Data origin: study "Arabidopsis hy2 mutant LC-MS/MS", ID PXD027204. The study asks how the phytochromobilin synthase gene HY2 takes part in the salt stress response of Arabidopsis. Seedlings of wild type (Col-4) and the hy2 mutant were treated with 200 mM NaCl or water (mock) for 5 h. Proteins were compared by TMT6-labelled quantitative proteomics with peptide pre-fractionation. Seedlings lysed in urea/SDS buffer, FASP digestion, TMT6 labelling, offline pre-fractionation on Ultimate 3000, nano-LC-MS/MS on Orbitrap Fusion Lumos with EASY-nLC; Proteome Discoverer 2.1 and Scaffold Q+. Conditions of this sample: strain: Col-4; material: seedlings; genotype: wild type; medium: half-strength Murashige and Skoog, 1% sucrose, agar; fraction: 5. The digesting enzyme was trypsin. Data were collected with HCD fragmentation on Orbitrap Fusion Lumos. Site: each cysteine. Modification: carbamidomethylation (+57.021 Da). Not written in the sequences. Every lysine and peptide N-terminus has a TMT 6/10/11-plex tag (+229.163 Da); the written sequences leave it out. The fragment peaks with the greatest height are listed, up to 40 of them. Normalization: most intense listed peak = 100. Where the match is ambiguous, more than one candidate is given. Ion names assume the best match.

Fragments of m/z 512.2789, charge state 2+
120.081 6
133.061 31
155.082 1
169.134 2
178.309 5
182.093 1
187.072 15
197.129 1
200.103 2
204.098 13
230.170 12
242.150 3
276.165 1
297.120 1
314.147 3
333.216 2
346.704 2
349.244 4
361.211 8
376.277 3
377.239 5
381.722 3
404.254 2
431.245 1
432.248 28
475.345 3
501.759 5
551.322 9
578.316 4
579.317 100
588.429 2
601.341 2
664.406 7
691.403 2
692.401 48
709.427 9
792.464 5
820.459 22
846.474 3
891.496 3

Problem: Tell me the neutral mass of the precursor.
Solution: 1022.543 Da [(m/z − 1.00728) × 2].

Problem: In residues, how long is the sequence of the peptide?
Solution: It has 7 residues.

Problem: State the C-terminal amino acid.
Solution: N, asparagine.

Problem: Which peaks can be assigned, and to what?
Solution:
y1 +N	133.061
y2 +A	204.098
b1 +M	361.211
b2 +A	432.248
b3 +F	579.317
b4 +L	692.401
b5 +Q	820.459
b6 +A	891.496
y2-NH3	187.072
y3-H2O	314.147
a1	333.216
a2	404.254
a3	551.322
a4	664.406
a5	792.464
int(QA)	200.103
int(LQ)	242.150
Imm-F	120.081
whole tag	230.170

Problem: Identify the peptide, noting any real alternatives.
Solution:
1. MAFLQAN - very high, 99%

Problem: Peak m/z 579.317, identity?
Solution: Ion b3 is the peak at m/z 579.317: the first 3 residues (MAF), charge 1+.

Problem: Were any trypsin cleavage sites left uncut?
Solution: Zero missed sites.